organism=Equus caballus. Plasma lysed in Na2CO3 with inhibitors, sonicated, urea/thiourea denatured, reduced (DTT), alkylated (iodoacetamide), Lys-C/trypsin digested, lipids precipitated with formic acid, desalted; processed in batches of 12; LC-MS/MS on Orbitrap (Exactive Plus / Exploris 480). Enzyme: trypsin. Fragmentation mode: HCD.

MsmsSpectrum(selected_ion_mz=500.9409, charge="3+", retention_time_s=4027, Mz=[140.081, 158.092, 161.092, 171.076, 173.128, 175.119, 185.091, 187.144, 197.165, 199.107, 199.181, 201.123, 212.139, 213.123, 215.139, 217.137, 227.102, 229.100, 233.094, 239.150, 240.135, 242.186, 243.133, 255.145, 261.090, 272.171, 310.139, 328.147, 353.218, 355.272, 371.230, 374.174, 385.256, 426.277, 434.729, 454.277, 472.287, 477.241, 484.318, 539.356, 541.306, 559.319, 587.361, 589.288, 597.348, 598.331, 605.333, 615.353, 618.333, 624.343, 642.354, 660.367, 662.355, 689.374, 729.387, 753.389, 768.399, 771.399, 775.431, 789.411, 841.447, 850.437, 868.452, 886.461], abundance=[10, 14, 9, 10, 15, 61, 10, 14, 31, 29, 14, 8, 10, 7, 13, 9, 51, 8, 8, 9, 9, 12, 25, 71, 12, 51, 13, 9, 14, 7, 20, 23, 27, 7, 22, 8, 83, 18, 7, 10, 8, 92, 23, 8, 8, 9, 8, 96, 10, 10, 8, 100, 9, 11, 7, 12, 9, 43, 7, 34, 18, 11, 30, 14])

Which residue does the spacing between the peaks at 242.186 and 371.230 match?
A residue mass of 129.043, that of glutamate (E), matches the observed gap of 129.044.

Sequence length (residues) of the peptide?
13 amino acid residues.

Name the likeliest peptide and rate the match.
KLEMLPETSSLPR [very strong]

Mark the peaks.
175.12 -> y1; 272.17 -> y2; 385.26 -> y3; 472.29 -> y4; 559.32 -> y5; 660.37 -> y6; 789.41 -> y7; 886.46 -> y8; 242.19 -> b2; 371.23 -> b3; 615.35 -> b5; 841.45 -> b7; 158.09 -> y1-NH3; 255.15 -> y2-NH3; 454.28 -> y4-H2O; 541.31 -> y5-H2O; 642.35 -> y6-H2O; 771.40 -> y7-H2O; 868.45 -> y8-H2O; 434.73 -> y8-H2O++; 353.22 -> b3-H2O; 597.35 -> b5-H2O; 598.33 -> b5-NH3; 587.36 -> a5; 173.13 -> int SL-CO; 199.11 -> int PE-CO; 201.12 -> int SL; 215.14 -> int LE-CO; 227.10 -> int PE; 233.09 -> int EM-CO; 243.13 -> int LE; 261.09 -> int EM; 310.14 -> int PET-H2O; 328.15 -> int PET; 374.17 -> int LEM

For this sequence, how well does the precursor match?
Using the theoretical m/z of 500.9412, one obtains an error of -0.6 ppm.